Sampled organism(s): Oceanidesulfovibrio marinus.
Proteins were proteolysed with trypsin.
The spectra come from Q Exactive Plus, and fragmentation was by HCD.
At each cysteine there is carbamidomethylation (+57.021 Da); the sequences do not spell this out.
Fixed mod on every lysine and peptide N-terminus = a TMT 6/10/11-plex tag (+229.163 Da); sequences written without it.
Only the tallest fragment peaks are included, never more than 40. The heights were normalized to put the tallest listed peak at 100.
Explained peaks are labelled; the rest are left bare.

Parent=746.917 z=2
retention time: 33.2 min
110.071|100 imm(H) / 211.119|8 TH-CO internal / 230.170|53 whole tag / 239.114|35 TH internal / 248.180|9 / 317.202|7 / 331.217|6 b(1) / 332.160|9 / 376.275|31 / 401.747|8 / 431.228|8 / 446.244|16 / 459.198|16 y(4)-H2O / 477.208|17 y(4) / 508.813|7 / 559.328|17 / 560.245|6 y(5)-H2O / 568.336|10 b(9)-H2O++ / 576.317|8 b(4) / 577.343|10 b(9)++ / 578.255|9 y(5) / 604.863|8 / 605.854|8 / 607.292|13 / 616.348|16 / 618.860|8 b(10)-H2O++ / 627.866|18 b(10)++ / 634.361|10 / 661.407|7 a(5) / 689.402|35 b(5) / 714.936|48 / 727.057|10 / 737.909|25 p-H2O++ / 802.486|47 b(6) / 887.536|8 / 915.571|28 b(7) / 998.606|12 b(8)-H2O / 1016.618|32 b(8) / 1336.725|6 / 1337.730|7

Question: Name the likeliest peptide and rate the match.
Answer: TTSGLIITHTGY
Confidence: 0.99
Lower-ranked matches: none

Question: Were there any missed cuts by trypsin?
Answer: The peptide contains none.

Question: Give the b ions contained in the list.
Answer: b1, b4, b5, b6, b7, b8, b9 and b10.

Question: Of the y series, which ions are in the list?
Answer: y4 and y5.

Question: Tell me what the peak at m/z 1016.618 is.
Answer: The peak at m/z 1016.618 is the ion b(8), which here means the first 8 residues (TTSGLIIT), charge 1+.